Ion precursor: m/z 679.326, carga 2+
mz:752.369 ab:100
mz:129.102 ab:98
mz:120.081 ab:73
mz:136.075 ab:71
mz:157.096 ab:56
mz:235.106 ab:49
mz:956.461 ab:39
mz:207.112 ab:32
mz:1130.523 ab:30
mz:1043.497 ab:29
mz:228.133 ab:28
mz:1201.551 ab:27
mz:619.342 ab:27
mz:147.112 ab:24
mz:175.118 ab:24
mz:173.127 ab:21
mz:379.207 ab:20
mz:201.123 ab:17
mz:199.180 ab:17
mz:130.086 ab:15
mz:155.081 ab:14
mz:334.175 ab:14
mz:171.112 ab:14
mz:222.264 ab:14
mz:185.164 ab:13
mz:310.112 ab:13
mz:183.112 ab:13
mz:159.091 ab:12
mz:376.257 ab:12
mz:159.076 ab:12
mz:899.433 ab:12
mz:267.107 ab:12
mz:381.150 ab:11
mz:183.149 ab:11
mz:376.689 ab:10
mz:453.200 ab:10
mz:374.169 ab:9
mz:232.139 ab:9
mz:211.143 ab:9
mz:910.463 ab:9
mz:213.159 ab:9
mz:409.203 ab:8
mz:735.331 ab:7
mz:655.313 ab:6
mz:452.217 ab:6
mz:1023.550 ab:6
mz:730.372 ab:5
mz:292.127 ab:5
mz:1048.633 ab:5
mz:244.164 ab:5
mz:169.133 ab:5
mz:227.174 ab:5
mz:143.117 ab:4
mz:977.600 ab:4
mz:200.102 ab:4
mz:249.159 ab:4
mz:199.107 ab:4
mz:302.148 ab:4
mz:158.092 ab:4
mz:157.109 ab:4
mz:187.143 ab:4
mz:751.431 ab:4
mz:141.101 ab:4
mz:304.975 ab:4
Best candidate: GVASSGFPFEFGR, 0.99
Modifications: none
Chemical formula: C63H88N16O18
Share of listed intensity explained: 54%
Bonds covered: 10 of 12
From protein: TBC1 domain family member 2B (Tbc1d2b, Q3U0J8)
Residues: 283-295
Species: Mus musculus
Neutral mass: 1356.637 Da
Residues the ladder does not order: G1-V2, F9-E10
Peak assignments: immonium F at 120.081 | a2 at 129.102 | internal VA-CO at 143.117 | b2 at 157.096 | y1-H2O at 157.109 | y1-NH3 at 158.092 | internal AS at 159.076 | internal VA at 171.112 | y1 at 175.118 | b3 at 228.133 | y2 at 232.139 | internal SGF at 292.127 | internal GFP at 302.148 | internal PFE at 374.169 | y6 2+ at 376.689 | y3 at 379.207 | y5 at 655.313 | y6 at 752.369 | y7 at 899.433 | y8 at 956.461 | y9 at 1043.497 | y10 at 1130.523 | y11 at 1201.551

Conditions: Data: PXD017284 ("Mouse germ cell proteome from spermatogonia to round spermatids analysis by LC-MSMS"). Sample from Mus musculus. Conditions of this sample: material: male germ cells; fraction: fraction 4. Protein digestion was performed with trypsin. Acquisition: HCD on Q Exactive HF.